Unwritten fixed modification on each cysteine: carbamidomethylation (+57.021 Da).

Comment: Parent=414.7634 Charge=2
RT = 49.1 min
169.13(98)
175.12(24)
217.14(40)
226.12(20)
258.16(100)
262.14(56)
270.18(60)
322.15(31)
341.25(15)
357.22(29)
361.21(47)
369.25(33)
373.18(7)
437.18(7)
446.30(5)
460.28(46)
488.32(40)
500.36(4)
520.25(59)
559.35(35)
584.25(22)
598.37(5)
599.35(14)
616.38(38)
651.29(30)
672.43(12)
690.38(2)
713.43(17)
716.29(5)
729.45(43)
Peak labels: 262.14 y2+, 270.18 b3+, 341.25 a4+, 361.21 y3+, 369.25 b4+, 460.28 y4+, 559.35 y5+, 672.43 y6+, 729.45 y7+
Leading candidate: VGLVVVDK [secure]
Elemental formula: C38H69N9O11 | Monoisotopic mass: 827.5117 Da | Source protein: Complement C3 (LOC106569365, A0A1S3LZ12) | Neutral mass: 827.512 Da | Order taken from the database: D7-K8

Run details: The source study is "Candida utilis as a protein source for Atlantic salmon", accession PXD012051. Organism: Salmo salar. Conditions of this sample: material: blood plasma. Protein digestion was performed with trypsin. Spectra from Q Exactive.